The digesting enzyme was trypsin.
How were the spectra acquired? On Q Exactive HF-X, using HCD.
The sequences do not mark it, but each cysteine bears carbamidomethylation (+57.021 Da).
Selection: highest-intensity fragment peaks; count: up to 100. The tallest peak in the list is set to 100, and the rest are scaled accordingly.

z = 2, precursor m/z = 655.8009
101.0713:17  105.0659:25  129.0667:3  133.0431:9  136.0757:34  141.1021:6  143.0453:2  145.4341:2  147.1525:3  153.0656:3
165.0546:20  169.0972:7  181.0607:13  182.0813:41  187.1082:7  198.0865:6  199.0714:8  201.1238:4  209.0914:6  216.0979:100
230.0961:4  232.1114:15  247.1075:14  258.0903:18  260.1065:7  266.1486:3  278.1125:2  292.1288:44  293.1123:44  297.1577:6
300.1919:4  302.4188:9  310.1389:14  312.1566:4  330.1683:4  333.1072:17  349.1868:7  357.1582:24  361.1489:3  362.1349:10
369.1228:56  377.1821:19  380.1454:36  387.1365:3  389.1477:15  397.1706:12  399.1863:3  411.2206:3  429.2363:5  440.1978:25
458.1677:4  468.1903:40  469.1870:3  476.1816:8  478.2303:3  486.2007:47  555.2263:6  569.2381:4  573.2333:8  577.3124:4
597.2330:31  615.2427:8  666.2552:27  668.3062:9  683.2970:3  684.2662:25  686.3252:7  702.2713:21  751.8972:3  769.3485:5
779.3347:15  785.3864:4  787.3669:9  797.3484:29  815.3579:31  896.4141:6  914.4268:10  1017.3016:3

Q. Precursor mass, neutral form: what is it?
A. 1309.587 Da, where the mass equals 2 times (m/z − 1.00728).

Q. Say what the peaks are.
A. [(101.0713, "imm(Q)"), (133.0431, "imm(C(cam))"), (136.0757, "imm(Y)"), (169.0972, "internal VS-18"), (182.0813, "y1"), (187.1082, "internal VS"), (198.0865, "internal SQ-18"), (201.1238, "internal SL"), (209.0914, "b2-18"), (216.0979, "internal SQ"), (230.0961, "internal PC-28"), (232.1114, "internal CV-28"), (258.0903, "internal PC"), (260.1065, "internal CV"), (292.1288, "y2-18"), (293.1123, "y2-17"), (300.1919, "internal SLV"), (310.1389, "y2"), (357.1582, "internal PCV"), (369.1228, "b3-18"), (380.1454, "y3-17"), (387.1365, "b3"), (389.1477, "internal CVE"), (397.1706, "y3"), (429.2363, "internal VESL"), (468.1903, "b4-18"), (476.1816, "internal CVES"), (478.2303, "y4-18"), (486.2007, "b4"), (573.2333, "internal PCVES"), (597.2330, "b5-18"), (615.2427, "b5"), (684.2662, "b6-18"), (702.2713, "b6"), (787.3669, "a7"), (797.3484, "b7-18"), (815.3579, "b7"), (896.4141, "b8-18"), (914.4268, "b8")]

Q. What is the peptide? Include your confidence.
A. EPCVESLVSQY [high]

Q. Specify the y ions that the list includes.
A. y1, y2 and y3.